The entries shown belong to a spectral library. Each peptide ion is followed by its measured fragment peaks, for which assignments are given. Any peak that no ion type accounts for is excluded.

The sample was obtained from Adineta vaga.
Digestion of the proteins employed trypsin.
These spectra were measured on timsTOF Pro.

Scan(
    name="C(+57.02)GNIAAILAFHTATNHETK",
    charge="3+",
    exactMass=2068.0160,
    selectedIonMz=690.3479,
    peak_list=[(315.076,14,"b3-NH3"),(332.103,69,"b3"),(369.249,8,"int IAAI"),(377.205,9,"y3"),(417.192,22,"a4"),(445.194,14,"b4"),(499.199,10,"b5-NH3"),(516.231,6,"b5"),(519.753,12,"y9++"),(587.261,9,"b6"),(593.285,24,"y10++"),(628.305,8,"y5"),(676.352,6,"y12-H2O++"),(683.322,13,"b7-NH3"),(684.345,9,"parent-H2O+++"),(684.672,34,"parent-NH3+++"),(685.345,42,"y12++"),(700.343,6,"b7"),(741.889,18,"y13++"),(742.396,24,"y13++ iso1"),(777.413,41,"y14++"),(777.913,53,"y14++ iso1"),(800.392,13,"y7"),(803.924,16,"y15-H2O++"),(812.927,100,"y15++"),(869.469,34,"y16++"),(901.442,39,"y8"),(926.487,20,"y17++"),(955.001,10,"y18++"),(1038.500,22,"y9"),(1185.561,12,"y10")]
)
Confidence: near certain, 99%

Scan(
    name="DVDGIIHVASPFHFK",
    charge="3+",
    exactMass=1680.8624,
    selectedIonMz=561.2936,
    peak_list=[(258.147,3,"int VAS"),(286.140,12,"int DGI"),(294.180,10,"y2"),(330.131,6,"b3"),(350.220,5,"int IHV"),(399.225,4,"int DGII"),(431.243,15,"y3"),(535.285,28,"y9++"),(578.312,3,"y4"),(591.826,18,"y10++"),(648.369,6,"y11++"),(675.360,28,"y5"),(676.877,30,"y12++"),(725.387,7,"y13-H2O++"),(725.879,3,"y13-NH3++"),(734.390,100,"y13++"),(750.381,4,"b7"),(762.395,19,"y6"),(775.408,3,"y14-NH3++"),(815.429,5,"y7-H2O"),(833.428,59,"y7"),(932.497,34,"y8"),(1051.547,3,"y9-H2O"),(1069.550,26,"y9"),(1182.635,3,"y10")]
)
Confidence: near certain, 99%

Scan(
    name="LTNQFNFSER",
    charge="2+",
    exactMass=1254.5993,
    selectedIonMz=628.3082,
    peak_list=[(262.121,4,"int FN"),(304.161,7,"y2"),(311.171,4,"b3-H2O"),(344.158,9,"int TNQ"),(391.194,14,"y3"),(439.233,5,"b4-H2O"),(455.216,5,"y7-H2O++"),(457.242,8,"b4"),(504.219,14,"int NQFN"),(512.736,4,"y8-NH3++"),(521.242,5,"y8++"),(538.264,29,"y4"),(563.254,8,"y9-NH3++"),(571.767,9,"y9++"),(604.310,7,"b5"),(619.801,13,"parent-NH3++"),(635.282,9,"y5-NH3"),(652.305,78,"y5"),(799.374,100,"y6"),(910.407,8,"y7-NH3"),(927.433,36,"y7"),(1024.449,11,"y8-NH3"),(1041.474,52,"y8"),(1125.499,6,"y9-NH3"),(1142.527,15,"y9")]
)
Confidence: near certain, 99%

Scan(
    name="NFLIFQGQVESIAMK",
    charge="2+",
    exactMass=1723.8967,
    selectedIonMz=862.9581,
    peak_list=[(234.124,12,"a2"),(262.118,14,"b2"),(278.154,3,"y2"),(347.208,7,"a3"),(349.191,10,"y3"),(357.190,5,"b3-H2O"),(358.179,8,"b3-NH3"),(374.242,7,"int FLI"),(375.204,100,"b3"),(462.279,5,"y4"),(488.287,45,"b4"),(502.303,3,"int LIFQ"),(549.311,8,"y5"),(619.321,9,"y11++"),(635.358,11,"b5"),(661.314,3,"y6-NH3"),(675.864,3,"y12++"),(678.347,18,"y6"),(732.401,6,"y13++"),(732.903,7,"y13++ iso1"),(735.422,4,"a6"),(746.389,4,"b6-NH3"),(763.415,6,"b6"),(777.418,10,"y7"),(820.433,3,"b7"),(853.957,3,"parent-H2O++"),(854.445,3,"parent-NH3++"),(905.477,7,"y8"),(931.479,3,"b8-NH3"),(962.496,51,"y9"),(1073.529,3,"y10-NH3"),(1090.554,22,"y10"),(1237.621,40,"y11"),(1350.707,12,"y12")]
)
Confidence: near certain, 99%